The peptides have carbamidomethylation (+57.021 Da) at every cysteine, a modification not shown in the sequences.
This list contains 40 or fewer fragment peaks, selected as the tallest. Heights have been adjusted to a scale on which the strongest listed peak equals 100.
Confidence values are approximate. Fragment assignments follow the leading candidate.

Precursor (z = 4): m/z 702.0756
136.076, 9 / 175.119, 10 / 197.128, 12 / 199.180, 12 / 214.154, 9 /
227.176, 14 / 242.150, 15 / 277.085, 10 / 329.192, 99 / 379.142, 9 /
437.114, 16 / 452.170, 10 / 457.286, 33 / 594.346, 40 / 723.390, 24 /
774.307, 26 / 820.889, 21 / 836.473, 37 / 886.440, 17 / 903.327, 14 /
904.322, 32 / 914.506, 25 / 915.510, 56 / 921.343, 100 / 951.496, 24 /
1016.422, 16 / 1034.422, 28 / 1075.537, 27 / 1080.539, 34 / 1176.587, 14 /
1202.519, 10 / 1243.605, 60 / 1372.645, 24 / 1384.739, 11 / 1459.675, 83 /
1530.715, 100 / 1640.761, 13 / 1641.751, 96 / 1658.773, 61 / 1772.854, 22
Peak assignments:
175.12,y1
329.19,y3
457.29,y4
594.35,y5
723.39,y6
836.47,y7
951.50,y8
1080.54,y9
1243.61,y10
1372.65,y11
1459.68,y12
1530.72,y13
1658.77,y14
886.44,y15^2
242.15,b2
774.31,b6
921.34,b7
1034.42,b8
1640.76,y14-H2O
1641.75,y14-NH3
820.89,y14-H2O^2
903.33,b7-H2O
904.32,b7-NH3
1016.42,b8-H2O
214.15,a2
199.18,internal-IL-CO
227.18,internal-IL
277.09,internal-EM[+15.9949]
437.11,internal-CEM[+15.9949]
136.08,imm Y
Putative peptide: QLDQCEM[+15.9949]ILQASEYEDLEHKPGR (confidence 99%)
Mods: oxidation on M7
Calculated monoisotopic mass: 2804.2745 Da
Explained intensity: 84%
Bond coverage: 17 of 22
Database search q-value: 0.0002
Measured neutral mass: 2804.273 Da
Order not fixed by the main ion series: Q1-L2, D3-E6, P21-G22

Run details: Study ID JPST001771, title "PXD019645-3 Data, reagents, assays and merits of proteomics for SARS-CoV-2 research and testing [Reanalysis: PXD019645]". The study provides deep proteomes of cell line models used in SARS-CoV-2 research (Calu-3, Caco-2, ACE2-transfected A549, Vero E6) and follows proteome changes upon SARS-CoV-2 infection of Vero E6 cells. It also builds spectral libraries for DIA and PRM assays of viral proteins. Recorded for this sample: material: cells. The protease here was trypsin. Analysis was carried out on Orbitrap Fusion Lumos.